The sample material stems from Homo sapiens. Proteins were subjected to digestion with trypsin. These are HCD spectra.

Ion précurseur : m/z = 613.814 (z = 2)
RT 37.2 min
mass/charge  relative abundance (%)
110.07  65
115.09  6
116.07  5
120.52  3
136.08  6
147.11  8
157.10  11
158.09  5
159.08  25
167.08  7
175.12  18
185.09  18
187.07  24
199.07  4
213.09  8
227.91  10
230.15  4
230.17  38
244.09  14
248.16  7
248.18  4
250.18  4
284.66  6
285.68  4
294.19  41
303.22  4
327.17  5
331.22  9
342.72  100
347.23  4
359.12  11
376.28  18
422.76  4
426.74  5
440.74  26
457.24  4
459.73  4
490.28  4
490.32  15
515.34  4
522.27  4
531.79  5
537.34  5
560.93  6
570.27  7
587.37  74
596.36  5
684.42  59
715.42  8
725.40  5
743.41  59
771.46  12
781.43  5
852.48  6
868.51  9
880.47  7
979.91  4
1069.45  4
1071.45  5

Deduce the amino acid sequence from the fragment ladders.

The precursor, m/z 613.814 with charge state 2+, has neutral mass 1225.613 Da.

Take water plus a proton (19.018) as the start and read the y series from the C-terminus:
y1 376.28: +357.26 = K(+229.16)
y2 490.32: +114.04 = N
y3 587.37: +97.05 = P
y4 684.42: +97.05 = P
y5 771.46: +87.04 = S
y6 868.51: +97.05 = P
From: last y ion; to: whole peptide (MH+); difference: 358.11 = a gap, left open

b series from the N-terminal end, starting value H+ (1.007):
b? 187.07: +186.06 = a gap, perhaps W, or A + D, or E + G
b? 244.09: +57.02 = G
b? 359.12: +115.03 = D

Combined: {186.06}GDPSPPNK[TMT6plex]. These steps give only the mass of each gap.

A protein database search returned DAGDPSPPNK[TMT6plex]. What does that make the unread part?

186.06 Da is DA, whose residues add up to 186.064.
Peptide mass: 1225.614 Da (calculated).

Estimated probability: 99%
Identified fragments: 159.08 [a2], 187.07 [b2], 230.17 [tag ion], 244.09 [b3], 359.12 [b4], 376.28 [y1], 490.32 [y2], 587.37 [y3], 684.42 [y4], 771.46 [y5], 868.51 [y6]